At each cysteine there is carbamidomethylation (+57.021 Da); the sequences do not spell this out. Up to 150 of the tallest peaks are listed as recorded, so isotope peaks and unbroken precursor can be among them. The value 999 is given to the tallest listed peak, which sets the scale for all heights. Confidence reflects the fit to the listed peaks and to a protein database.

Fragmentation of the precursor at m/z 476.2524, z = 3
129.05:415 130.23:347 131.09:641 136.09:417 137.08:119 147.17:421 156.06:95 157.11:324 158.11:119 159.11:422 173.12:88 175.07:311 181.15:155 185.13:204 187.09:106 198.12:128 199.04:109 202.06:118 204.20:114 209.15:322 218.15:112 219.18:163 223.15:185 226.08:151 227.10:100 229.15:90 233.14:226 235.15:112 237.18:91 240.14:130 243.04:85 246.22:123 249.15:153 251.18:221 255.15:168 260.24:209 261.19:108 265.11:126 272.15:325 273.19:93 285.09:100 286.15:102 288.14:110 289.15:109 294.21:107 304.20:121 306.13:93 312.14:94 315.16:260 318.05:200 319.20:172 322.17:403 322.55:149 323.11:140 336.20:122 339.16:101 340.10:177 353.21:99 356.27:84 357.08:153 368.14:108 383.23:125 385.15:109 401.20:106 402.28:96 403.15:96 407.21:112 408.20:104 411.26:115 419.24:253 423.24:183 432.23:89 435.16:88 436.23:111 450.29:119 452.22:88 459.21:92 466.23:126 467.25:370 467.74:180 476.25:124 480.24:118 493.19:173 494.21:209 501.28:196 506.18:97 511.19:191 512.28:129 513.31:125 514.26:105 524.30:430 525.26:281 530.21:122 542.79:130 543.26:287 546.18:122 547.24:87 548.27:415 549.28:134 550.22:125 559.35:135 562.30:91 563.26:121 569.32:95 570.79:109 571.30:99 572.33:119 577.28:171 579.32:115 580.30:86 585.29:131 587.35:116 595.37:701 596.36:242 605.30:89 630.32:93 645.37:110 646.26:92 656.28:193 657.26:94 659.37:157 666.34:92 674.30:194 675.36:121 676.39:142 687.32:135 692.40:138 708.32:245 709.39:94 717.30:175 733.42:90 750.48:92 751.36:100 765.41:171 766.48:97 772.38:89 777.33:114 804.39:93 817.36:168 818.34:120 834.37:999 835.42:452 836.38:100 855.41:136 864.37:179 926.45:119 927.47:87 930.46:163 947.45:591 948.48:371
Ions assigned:
175.07  y1
419.24  y3
548.27  y4
676.39  y5
777.33  y6
834.37  y7
947.45  y8
542.79  y9(2+)
159.11  b2
480.24  b5
751.36  b8
157.11  y1-H2O
131.09  a2
272.15  y2 or b3
549.28  y4 13C
835.42  y7 13C
948.48  y8 13C
Best hit: SAIAHLGTQEFPR, probability 0.99
Modified residues: none
Molecular formula: C63H99N19O19
Monoisotopic mass: 1425.7365 Da
Precursor error: -0.8 ppm
Intensity explained: 23%
Bonds covered: 9 of 12
From protein: Peptidyl-tRNA hydrolase (pth, Q110N1)
Neutral mass: 1425.735 Da
Residues whose order the peaks leave open: S1-A2, I3-A4, F11-P12

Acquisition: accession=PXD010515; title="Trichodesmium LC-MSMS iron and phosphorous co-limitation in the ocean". The sample derives from Trichodesmium erythraeum IMS101. Sample conditions: strain: IMS101. Digestion enzyme: trypsin. Instrument used: Orbitrap Fusion. Fragments were measured at unit resolution, so match them within 0.5 m/z.